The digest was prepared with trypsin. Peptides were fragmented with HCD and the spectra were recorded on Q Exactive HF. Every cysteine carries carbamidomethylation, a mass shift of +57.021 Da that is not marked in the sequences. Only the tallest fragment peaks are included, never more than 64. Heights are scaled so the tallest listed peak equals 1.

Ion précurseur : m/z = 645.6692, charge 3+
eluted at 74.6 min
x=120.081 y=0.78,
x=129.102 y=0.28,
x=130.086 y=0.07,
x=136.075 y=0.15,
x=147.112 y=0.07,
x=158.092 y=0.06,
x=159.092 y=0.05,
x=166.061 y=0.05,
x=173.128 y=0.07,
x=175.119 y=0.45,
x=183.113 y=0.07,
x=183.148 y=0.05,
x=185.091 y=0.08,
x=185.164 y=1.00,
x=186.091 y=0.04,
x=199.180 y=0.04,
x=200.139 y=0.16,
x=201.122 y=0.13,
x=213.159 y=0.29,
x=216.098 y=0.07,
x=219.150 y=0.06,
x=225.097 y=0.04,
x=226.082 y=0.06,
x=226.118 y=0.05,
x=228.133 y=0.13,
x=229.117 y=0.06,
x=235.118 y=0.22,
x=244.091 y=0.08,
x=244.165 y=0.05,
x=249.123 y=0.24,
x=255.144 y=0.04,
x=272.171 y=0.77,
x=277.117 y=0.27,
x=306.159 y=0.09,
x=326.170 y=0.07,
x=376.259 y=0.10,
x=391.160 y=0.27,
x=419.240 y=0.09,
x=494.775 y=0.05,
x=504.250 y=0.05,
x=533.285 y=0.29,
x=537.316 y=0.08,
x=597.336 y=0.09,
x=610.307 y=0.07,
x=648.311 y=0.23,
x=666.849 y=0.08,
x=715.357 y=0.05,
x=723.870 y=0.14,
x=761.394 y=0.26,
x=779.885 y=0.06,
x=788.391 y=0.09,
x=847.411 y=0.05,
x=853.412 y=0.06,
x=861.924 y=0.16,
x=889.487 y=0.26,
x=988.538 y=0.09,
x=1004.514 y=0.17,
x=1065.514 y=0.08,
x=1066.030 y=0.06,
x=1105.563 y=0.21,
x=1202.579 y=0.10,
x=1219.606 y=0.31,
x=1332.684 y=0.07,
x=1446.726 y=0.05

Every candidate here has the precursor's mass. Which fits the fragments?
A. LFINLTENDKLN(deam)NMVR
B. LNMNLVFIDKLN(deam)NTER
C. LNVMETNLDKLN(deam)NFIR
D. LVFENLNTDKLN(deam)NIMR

Choice D (LVFENLNTDKLN(deam)NIMR). How many b and y ions match? 1 for A, 2 for B, 2 for C and 18 for D.

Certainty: fairly high
Peak identities:
175.119	y1
306.159	y2
419.240	y3
533.285	y4
648.311	y5
761.394	y6
889.487	y7
1004.514	y8
1105.563	y9
1219.606	y10
610.307	y10²⁺
1332.684	y11
666.849	y11²⁺
1446.726	y12
723.870	y12²⁺
788.391	y13²⁺
861.924	y14²⁺
213.159	b2
158.092	y1-NH3
1202.579	y10-NH3
715.357	y12-NH3²⁺
853.412	y14-NH3²⁺
185.164	a2
200.139	NL-CO internal
201.122	LN(deam)-CO internal
216.098	NT internal
226.082	EN-H2O internal
228.133	NL internal
229.117	LN(deam) internal
244.091	EN internal
249.123	FE-CO internal
277.117	FE internal
391.160	FEN internal
120.081	F immonium